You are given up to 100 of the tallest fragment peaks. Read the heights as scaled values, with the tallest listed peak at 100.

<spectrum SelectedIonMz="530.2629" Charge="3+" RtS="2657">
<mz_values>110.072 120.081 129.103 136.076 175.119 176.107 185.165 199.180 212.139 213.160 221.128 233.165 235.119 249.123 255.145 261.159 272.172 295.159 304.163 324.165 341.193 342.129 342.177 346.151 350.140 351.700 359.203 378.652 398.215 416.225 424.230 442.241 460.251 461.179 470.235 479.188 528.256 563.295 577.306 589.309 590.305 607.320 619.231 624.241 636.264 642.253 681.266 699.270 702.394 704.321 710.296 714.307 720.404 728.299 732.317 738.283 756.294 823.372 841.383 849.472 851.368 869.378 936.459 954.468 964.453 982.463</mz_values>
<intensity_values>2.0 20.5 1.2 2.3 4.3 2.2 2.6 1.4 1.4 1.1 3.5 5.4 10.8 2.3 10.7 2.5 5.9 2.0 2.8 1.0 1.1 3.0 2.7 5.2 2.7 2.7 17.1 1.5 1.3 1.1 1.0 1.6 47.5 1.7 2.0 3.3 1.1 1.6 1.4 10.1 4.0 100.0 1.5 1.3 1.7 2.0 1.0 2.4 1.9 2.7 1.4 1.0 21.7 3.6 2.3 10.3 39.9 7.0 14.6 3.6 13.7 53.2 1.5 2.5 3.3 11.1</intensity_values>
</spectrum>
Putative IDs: {"HPEDYGGLIFTSPR": "very strong, 99%"}
Molecular formula: C72H105N19O22; Mass error: -0.8 ppm; Cleavages seen: 11 of 13; Protein: Uroporphyrinogen-III synthase (Mgu, P10746)
Assigned peaks: 175.119 [y1], 272.172 [y2], 359.203 [y3], 460.251 [y4], 607.320 [y5], 304.163 [y5^2], 720.404 [y6], 235.119 [b2], 479.188 [b4], 642.253 [b5], 699.270 [b6], 350.140 [b6^2], 756.294 [b7], 378.652 [b7^2], 869.378 [b8], 982.463 [b9], 255.145 [y2-17], 341.193 [y3-18], 342.177 [y3-17], 442.241 [y4-18], 589.309 [y5-18], 295.159 [y5-18^2], 702.394 [y6-18], 351.700 [y6-18^2], 346.151 [b3-18], 461.179 [b4-18], 624.241 [b5-18], 681.266 [b6-18], 738.283 [b7-18], 851.368 [b8-18], 964.453 [b9-18], 728.299 [a7], 841.383 [a8], 954.468 [a9], 221.128 [internal FT-28], 233.165 [internal IF-28], 249.123 [internal FT], 261.159 [internal IF], 342.129 [internal PED], 619.231 [internal PEDYGG], 110.072 [imm. H], 120.081 [imm. F], 136.076 [imm. Y]

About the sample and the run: The sample comes from Homo sapiens. How were the ions fragmented? By HCD.